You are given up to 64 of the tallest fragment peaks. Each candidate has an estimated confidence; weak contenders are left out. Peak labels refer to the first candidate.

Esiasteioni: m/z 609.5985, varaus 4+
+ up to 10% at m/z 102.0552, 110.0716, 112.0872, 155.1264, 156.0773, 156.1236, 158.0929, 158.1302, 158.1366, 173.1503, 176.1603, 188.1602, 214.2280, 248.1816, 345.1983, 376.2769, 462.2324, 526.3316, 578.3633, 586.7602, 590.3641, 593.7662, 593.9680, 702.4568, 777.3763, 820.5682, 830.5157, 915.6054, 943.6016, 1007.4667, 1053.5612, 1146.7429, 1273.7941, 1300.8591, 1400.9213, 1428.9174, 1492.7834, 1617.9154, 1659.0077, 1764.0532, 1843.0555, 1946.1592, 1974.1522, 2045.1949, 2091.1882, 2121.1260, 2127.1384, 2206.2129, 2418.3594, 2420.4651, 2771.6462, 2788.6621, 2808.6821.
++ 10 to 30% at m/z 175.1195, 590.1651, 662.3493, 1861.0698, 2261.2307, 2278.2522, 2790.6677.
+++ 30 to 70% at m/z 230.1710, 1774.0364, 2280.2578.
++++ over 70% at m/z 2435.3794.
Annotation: 175.12 is y1, 462.23 is y4, 662.35 is y6, 777.38 is y7, 1007.47 is y9, 1492.78 is y11, 2091.19 is y14, 345.20 is b1, 702.46 is b2, 830.52 is b3, 943.60 is b4, 1300.86 is b5, 1428.92 is b6, 1659.01 is b8, 1774.04 is b9, 1861.07 is b10, 1974.15 is b11, 2045.19 is b12, 158.09 is y1-NH3, 1843.06 is b10-H2O, 915.61 is a4, 1400.92 is a6, 1946.16 is a11, 2435.38 is precursor, 102.06 is imm(E), 112.09 is imm(R-NH3), 230.17 is cleaved tag
Assignment: [TMT6plex]-DK[TMT6plex]QIK[TMT6plex]QTEDSLASER
Posterior probability: 0.99
Also possible: n/a
PTMs: a TMT 6/10/11-plex tag on the N-terminus, a TMT 6/10/11-plex tag on K2 and a TMT 6/10/11-plex tag on K5; Chemical formula: C95[13C]12H182N25[15N]3O35; Monoisotopic mass: 2434.3636 Da; Protein: Kinectin (KTN1, Q86UP2); Protein's organism: Homo sapiens; Measured neutral mass: 2434.365 Da; Stretches of unproven order: T7-E8, S13-E14

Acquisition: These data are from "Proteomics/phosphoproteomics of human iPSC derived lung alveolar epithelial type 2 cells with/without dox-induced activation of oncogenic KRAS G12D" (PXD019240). Source organism: Homo sapiens. Sample details: strain: iPSC line with NKX2-1 GFP and SFTPC tdTomato reporters; material: iPSC-derived alveolar epithelial type 2 cells; genotype: doxycycline-inducible KRAS G12D in AAVS1; extract: whole proteome; tmt mix: doxycycline vs vehicle. Cleavage enzyme: trypsin. What were the spectra measured on? Q Exactive HF-X. The peak lists were processed by MaxQuant, which moves fragments of known charge to their 1+ m/z.